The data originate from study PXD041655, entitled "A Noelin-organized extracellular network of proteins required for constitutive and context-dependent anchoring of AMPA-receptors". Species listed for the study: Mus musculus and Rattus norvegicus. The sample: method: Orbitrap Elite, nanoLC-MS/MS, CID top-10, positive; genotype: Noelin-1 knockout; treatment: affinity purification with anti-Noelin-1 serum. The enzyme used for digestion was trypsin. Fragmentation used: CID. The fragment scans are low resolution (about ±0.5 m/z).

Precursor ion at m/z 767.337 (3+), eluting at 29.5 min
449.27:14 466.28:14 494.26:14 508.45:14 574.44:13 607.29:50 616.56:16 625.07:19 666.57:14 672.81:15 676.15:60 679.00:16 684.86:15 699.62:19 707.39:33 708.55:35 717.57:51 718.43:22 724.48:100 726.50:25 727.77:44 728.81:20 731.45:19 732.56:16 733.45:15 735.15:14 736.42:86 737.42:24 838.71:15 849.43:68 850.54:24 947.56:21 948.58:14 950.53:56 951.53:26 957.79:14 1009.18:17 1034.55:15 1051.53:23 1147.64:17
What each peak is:
mz,ion
607.29,y5
736.42,y6 +E
849.43,y7 +I
950.53,y8 +T
1051.53,y9 +T
957.79,y17++
731.45,b7
947.56,b9 +SE
1034.55,b10 +S
676.15,b13++ +TNT
726.50,b14++ +T
1147.64,y10-H2O
574.44,y10-H2O++
616.56,b12-H2O++
717.57,b14-H2O++
625.07,y11-H2O++ or b12++
737.42,y6 isotope
850.54,y7 isotope
948.58,b9 isotope
951.53,y8 isotope
Possible identities: {"N[+0.9840]DGVKESSESTNTTIEDEDTK": 0.75, "NDGVKESSESTN[+0.9840]TTIEDEDTK": 0.05}